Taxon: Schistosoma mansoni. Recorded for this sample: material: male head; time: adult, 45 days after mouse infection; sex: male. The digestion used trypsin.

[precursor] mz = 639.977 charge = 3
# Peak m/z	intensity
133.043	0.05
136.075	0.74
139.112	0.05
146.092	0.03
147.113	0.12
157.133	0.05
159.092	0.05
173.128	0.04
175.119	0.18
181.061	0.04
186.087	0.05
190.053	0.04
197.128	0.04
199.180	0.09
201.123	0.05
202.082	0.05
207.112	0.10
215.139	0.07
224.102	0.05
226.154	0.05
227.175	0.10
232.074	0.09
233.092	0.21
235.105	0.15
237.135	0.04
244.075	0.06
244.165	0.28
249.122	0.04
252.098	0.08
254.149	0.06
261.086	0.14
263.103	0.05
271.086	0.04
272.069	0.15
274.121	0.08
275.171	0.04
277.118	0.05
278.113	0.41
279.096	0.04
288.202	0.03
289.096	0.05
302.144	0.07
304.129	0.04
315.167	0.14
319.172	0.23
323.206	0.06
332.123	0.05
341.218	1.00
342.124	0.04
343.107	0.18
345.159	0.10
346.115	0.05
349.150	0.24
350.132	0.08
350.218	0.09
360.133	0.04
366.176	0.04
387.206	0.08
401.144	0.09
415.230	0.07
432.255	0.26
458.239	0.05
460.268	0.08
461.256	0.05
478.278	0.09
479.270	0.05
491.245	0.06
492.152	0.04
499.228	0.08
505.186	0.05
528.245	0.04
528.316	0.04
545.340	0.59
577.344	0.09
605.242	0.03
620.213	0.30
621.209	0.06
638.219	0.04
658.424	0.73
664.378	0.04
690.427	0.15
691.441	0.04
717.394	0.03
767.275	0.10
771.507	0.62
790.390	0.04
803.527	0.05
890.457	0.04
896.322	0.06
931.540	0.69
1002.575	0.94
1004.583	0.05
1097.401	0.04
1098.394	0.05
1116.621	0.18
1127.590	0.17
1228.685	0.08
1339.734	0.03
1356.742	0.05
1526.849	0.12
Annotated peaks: 147.113 (y1+ +K); 244.165 (y2+ +P); 341.218 (y3+ +P); 478.278 (y4+ +H); 577.344 (y5+ +V); 690.427 (y6+ +I); 1004.583 (y9+ +SNI); 289.096 (b2+ +QC(+57.02)); 360.133 (b3+ +A); 638.219 (b5+ +YD); 226.154 (y2-H2O+); 323.206 (y3-H2O+); 460.268 (y4-H2O+); 461.256 (y4-NH3+); 271.086 (b2-H2O+); 272.069 (b2-NH3+); 342.124 (b3-H2O+); 343.107 (b3-NH3+); 505.186 (b4-H2O+); 620.213 (b5-H2O+); 767.275 (b6-H2O+); 896.322 (b7-H2O+); 1097.401 (b9-H2O+); 1098.394 (b9-NH3+); 315.167 (internal-SNI); 350.132 (internal-AYD); 350.218 (internal-IVH); 133.043 (C(cam) immonium); 136.075 (Y immonium)
Best match: QC(+57.02)AYDFESNIIVHPPK, probability 99%
Modified residues: carbamidomethylation on C2
Cleavages seen: 10 of 15
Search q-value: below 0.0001
Species: Schistosoma mansoni
Order not fixed by the main ion series: Q1-C2, Y4-D5, F6-E7, S8-I10
Likely interfering peptide: YNAC(+57.02)LIIIGSR, charge 2, m/z 640.35; its peaks: 175.119 (y1+); 278.113 (b2+); 319.172 (y3+); 349.150 (b3+); 432.255 (y4+); 545.340 (y5+); 658.424 (y6+); 771.507 (y7+); 931.540 (y8+); 1002.575 (y9+); 1116.621 (y10+)